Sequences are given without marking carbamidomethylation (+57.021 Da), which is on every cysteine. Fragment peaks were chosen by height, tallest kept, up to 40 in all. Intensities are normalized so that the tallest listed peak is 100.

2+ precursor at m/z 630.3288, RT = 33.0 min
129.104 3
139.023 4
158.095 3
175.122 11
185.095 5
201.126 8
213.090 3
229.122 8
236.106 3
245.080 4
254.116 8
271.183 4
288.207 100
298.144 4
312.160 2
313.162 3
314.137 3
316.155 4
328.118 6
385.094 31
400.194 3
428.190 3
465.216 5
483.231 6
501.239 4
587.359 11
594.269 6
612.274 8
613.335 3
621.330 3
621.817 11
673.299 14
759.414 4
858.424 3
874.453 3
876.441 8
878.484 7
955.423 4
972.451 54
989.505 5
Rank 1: NRTEGDALDLR (almost certain)
Modified residues: none | Elemental formula: C50H86N18O20 | Theoretical neutral mass: 1258.6266 Da | Mass error: +13.1 ppm | Share of listed intensity explained: 63% | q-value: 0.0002 | Source protein: L-lactate dehydrogenase (ldhL, A0A2X0QLU9) | Residues: 42-52 | Protein's organism: Brochothrix thermosphacta | Precursor neutral mass: 1258.643 Da | Residues the ladder does not order: N1-R2, T3-E4, G5-D6, A7-D9
Peak identities: y1-NH3 = 158.10; y1 = 175.12; int(LD-CO) = 201.13; int(LD) = 229.12; y2-NH3 = 271.18; y2 = 288.21; y5 = 587.36; precursor-H2O++ = 621.33; precursor-NH3++ = 621.82; b6 = 673.30; y7 = 759.41; b9-NH3 = 955.42; b9 = 972.45; y9 = 989.51

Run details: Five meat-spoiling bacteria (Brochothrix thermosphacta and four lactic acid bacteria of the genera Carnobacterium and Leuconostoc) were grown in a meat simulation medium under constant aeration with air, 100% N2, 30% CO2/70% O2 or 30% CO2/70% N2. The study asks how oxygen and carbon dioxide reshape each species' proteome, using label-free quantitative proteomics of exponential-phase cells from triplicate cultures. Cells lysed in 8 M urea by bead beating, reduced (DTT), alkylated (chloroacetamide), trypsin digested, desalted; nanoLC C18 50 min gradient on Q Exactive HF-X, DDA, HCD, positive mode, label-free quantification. Conditions of this sample: material: bacterial cells; medium: meat simulation medium; time: exponential growth phase. The peptides result from digestion with trypsin. The instrument in this experiment was Q Exactive HF-X; ions were fragmented by HCD.